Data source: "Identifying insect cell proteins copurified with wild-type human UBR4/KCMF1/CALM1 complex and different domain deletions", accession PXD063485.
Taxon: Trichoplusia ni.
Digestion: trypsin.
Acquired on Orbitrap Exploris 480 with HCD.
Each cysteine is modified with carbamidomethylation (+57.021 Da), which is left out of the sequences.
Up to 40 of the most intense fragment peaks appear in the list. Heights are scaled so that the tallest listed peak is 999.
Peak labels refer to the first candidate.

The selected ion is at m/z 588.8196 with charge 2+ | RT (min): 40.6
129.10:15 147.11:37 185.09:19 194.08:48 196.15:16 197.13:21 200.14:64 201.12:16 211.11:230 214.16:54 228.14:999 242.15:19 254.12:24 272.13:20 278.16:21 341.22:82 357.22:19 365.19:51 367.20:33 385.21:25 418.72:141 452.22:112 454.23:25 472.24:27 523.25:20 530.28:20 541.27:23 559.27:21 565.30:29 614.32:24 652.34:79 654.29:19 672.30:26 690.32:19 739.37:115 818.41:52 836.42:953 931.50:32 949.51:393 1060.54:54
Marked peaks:
- 147.11: y1+ +K
- 278.16: y2+ +M
- 365.19: y3+ +S
- 452.22: y4+ +S
- 565.30: y5+ +L
- 652.34: y6+ +S
- 739.37: y7+ +S
- 836.42: y8+ +P
- 418.72: y8++
- 949.51: y9+ +L
- 228.14: b2+ +VQ
- 341.22: b3+ +L
- 129.10: y1-H2O+
- 818.41: y8-H2O+
- 931.50: y9-H2O+
- 1060.54: y10-NH3+
- 530.28: y10-H2O++
- 211.11: b2-NH3+
- 200.14: a2+
- 185.09: int. PS
- 201.12: int. SL
- 214.16: int. QL-CO
- 242.15: int. QL
- 254.12: int. PSS-H2O
- 272.13: int. PSS
- 385.21: int. LPSS
- 472.24: int. PSSLS
- 559.27: int. PSSLSS
Best candidate: VQLPSSLSSMK
Certainty: firm
Modifications: none
Mass error: +2.2 ppm
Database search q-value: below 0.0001
Taxon: Trichoplusia ni
Order not shown by the fragments: V1-Q2